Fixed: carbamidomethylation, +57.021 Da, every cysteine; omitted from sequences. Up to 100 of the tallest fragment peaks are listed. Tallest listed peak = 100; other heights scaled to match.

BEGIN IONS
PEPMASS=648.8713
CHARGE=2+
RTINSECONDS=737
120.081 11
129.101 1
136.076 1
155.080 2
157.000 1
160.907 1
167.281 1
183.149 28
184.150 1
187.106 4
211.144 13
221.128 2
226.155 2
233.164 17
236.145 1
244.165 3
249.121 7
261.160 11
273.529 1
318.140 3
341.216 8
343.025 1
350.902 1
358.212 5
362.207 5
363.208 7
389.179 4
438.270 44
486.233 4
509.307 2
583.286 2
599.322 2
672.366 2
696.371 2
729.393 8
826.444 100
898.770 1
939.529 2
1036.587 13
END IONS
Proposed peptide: LFPLPGYAPPPK, 99%
PTMs: none | Theoretical neutral mass: 1295.7278 Da | Precursor error: +0.2 ppm | Matched intensity: 88% | Bond coverage: 9 of 11 | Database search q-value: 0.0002 | Observed mass: 1295.728 Da | Order taken from the database: L1-F2, P11-K12
Annotated peaks:
244.165 y2+
341.216 y3+
438.270 y4+
509.307 y5+
672.366 y6+
729.393 y7+
826.444 y8+
939.529 y9+
1036.587 y10+
261.160 b2+
358.212 b3+
129.101 y1-H2O+
226.155 y2-H2O+
233.164 a2+
155.080 int. PG
183.149 int. PL-CO
211.144 int. PL
389.179 int. PGYA
486.233 int. PGYAP
583.286 int. PGYAPP
599.322 int. PLPGYA
120.081 imm(F)
136.076 imm(Y)
184.150 int. PL-CO isotope

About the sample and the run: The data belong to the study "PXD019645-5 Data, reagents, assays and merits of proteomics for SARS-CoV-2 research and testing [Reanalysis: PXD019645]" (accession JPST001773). Protease used: trypsin. MS/MS acquired on Orbitrap Fusion Lumos.